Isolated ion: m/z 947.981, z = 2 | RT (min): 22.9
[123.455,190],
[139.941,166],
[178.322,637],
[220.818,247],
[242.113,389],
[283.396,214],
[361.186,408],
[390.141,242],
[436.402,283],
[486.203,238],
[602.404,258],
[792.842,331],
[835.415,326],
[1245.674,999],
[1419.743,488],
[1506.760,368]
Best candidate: SPGFSSSPSLLTSASSLNR
Match probability: 0.90
Competing matches: none
Mods: none | Formula: C80H131N23O30 | Cleavages seen: 5 of 18
Interpreted peaks:
m/z 242.11: b3
m/z 835.42: y8
m/z 1245.67: y12
m/z 1419.74: y14
m/z 1506.76: y15

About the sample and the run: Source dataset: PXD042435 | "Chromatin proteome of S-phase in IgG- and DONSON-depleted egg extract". Species sampled: Xenopus laevis. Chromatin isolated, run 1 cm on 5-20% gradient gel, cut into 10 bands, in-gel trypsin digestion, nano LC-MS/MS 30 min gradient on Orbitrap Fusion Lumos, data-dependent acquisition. The sample: material: egg extract replicating chromatin; fraction: band 06. Protein cleavage by trypsin. MS instrument: Orbitrap Fusion Lumos.